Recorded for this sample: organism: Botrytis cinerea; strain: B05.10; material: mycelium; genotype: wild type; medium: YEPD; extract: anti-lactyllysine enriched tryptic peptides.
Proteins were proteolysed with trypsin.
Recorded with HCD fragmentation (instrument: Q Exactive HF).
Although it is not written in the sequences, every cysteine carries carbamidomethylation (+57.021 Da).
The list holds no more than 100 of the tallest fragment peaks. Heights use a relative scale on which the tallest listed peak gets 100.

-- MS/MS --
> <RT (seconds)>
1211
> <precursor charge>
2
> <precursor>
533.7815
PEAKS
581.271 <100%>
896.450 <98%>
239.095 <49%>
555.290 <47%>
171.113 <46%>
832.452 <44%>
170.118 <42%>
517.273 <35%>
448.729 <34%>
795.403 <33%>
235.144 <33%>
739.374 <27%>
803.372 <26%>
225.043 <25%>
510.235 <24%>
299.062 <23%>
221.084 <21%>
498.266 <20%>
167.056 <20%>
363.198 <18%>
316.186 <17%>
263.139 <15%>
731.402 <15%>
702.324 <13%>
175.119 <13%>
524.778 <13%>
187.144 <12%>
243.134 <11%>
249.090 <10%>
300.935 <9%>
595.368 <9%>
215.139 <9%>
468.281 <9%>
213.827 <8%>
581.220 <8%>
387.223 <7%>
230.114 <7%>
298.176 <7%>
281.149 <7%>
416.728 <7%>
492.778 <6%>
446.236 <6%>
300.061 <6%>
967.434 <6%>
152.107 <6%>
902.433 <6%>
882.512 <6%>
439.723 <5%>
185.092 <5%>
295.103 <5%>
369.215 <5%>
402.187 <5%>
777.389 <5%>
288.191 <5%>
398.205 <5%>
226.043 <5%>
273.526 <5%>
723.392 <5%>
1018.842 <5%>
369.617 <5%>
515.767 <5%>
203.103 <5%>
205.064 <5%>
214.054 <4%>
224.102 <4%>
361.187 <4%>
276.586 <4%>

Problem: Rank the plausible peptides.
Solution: AVTK[hydroxyisobutyryl]AM[Oxidation]STR (prob. 90%)

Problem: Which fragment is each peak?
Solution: 171.113 b2 | 175.119 y1 | 363.198 y3 | 369.215 internal TK[hydroxyisobutyryl]A-H2O | 387.223 internal TK[hydroxyisobutyryl]A | 398.205 y6²⁺ | 416.728 y7-CH4SO²⁺ | 439.723 y7-H2O²⁺ | 446.236 y4-CH4SO | 448.729 y7²⁺ | 468.281 b4-H2O | 498.266 y8²⁺ | 510.235 y4 | 517.273 y5-CH4SO | 524.778 precursor-H2O²⁺ | 581.271 y5 | 731.402 y6-CH4SO | 777.389 y6-H2O | 795.403 y6 | 832.452 y7-CH4SO | 896.450 y7